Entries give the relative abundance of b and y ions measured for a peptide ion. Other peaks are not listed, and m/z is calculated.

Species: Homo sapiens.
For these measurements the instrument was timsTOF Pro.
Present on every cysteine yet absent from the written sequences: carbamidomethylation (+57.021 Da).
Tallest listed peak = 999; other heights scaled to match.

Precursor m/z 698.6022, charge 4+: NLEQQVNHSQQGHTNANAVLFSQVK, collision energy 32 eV
228.134(92) = b2
357.177(220) = b3
361.216(326) = y6^2
374.240(126) = y3
461.272(433) = y4
482.236(116) = b8^2
485.235(114) = b4
538.809(218) = y10^2
608.340(893) = y5
613.294(230) = b5
653.810(167) = b11^2
682.321(126) = b12^2
712.362(254) = b6
714.883(96) = y13^2
721.424(999) = y6
743.394(246) = y14^2
750.851(193) = b13^2
801.374(313) = b14^2
807.423(197) = y15^2
820.493(283) = y7
826.405(47) = b7
858.396(124) = b15^2
871.453(132) = y16^2
891.530(208) = y8
893.914(169) = b16^2
914.969(130) = y17^2
950.936(334) = b17^2
963.464(138) = b8
983.498(159) = y18^2
986.454(559) = b18^2
1005.573(210) = y9
1035.989(106) = b19^2
1040.520(297) = y19^2
1076.610(128) = y10
1090.054(114) = y20^2
1092.531(128) = b20^2
1154.083(252) = y21^2
1190.653(92) = y11
1291.700(145) = y12
1500.694(18) = b13

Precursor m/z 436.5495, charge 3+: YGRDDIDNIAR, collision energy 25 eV
246.156(331) = y2
359.240(152) = y3
377.193(80) = b3
418.183(159) = b7^2
473.283(315) = y4
475.204(145) = b8^2
492.220(113) = b4
572.789(157) = y10^2
588.310(501) = y5
607.247(999) = b5
701.394(172) = y6
720.331(196) = b6
835.358(196) = b7
931.448(86) = y8
949.401(258) = b8

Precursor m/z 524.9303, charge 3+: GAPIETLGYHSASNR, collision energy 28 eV
339.203(391) = b4
446.207(817) = y8^2
502.749(556) = y9^2
534.263(999) = y5
553.273(869) = y10^2
617.794(434) = y11^2
671.322(608) = y6
722.863(304) = y13^2
834.385(739) = y7
891.407(382) = y8